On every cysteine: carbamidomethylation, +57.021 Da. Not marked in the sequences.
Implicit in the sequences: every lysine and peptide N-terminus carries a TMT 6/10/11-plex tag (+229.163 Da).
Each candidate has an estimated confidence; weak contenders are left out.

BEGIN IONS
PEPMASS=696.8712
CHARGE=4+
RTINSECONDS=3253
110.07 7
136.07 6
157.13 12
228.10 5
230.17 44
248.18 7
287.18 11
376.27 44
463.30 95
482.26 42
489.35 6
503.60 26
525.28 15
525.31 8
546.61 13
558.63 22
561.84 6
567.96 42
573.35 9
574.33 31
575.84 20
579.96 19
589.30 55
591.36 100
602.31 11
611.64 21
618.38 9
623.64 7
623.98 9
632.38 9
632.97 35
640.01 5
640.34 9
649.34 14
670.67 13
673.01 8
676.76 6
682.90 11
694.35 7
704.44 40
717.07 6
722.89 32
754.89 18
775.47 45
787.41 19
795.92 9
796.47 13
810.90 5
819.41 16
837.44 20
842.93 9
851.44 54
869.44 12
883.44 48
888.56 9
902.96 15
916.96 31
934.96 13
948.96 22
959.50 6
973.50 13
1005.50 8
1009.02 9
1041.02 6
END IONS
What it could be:
* GRMSM[+15.9949]KEVDEQMLAIQSK - tentative, 55%
* GRM[+15.9949]SMKEVDEQMLAIQSK - tentative, 40%
The fragments leave the site open.
Protein: Tubulin beta-3 chain (Tubb3, Q9ERD7)
Protein positions: 319-336
Peak assignments (first sequence): y1 at 376.27 | y2 at 463.30 | y3 at 591.36 | y4 at 704.44 | y5 at 775.47 | y6 at 888.56 | b9 2+ at 754.89 | b9 3+ at 503.60 | b10 2+ at 819.41 | b10 3+ at 546.61 | b11 2+ at 883.44 | b11 3+ at 589.30 | b12 2+ at 948.96 | b12 3+ at 632.97 | b13 2+ at 1005.50 | b13 3+ at 670.67 | b14 2+ at 1041.02 | b14 3+ at 694.35 | y3-H2O at 573.35 | y3-H2O 2+ at 287.18 | b10-NH3 2+ at 810.90 | cleaved tag at 230.17

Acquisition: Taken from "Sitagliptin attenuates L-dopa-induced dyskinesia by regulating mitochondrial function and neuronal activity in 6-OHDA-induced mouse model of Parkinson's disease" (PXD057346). Sample from Mus musculus. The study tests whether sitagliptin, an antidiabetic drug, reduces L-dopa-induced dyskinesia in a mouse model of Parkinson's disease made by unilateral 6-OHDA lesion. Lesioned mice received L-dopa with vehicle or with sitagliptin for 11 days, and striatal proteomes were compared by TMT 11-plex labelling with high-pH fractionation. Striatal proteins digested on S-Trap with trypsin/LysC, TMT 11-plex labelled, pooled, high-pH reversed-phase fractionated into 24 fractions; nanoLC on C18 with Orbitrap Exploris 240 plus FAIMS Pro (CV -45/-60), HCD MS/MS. Proteolytic enzyme: trypsin. Instrument = Orbitrap Exploris 240; fragmentation = HCD.